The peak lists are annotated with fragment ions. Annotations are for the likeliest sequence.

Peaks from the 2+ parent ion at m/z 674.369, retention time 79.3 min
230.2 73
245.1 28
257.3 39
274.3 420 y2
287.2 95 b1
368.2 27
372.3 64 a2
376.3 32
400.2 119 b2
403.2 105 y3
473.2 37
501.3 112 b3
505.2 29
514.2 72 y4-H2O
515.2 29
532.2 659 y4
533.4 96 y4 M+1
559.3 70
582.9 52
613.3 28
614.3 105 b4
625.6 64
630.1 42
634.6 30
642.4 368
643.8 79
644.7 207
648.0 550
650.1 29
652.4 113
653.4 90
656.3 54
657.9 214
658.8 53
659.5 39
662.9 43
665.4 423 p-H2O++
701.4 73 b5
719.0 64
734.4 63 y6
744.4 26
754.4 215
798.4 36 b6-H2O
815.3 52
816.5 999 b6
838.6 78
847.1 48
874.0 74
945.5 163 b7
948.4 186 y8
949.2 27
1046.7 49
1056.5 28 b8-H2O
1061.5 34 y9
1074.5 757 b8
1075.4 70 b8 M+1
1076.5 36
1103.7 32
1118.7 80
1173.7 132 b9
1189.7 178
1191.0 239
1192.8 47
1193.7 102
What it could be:
- (+229.16)-GITLSDEEVR | very high
Monoisotopic mass: 1346.7244 Da
Precursor neutral mass: 1346.723 Da
Cleavage: one end was not made by the enzyme
Stretches of unproven order: none

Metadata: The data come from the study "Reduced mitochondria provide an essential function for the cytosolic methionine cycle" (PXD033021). The sample was taken from Paratrimastix pyriformis. Recorded for this sample: material: cells; tmt channels: differential centrifugation subcellular fractions (LOPIT). The enzyme used for digestion was trypsin. The instrument in this experiment was Orbitrap Fusion; ions were fragmented by CID. Fragment masses are of low resolution, good to about 0.5 m/z.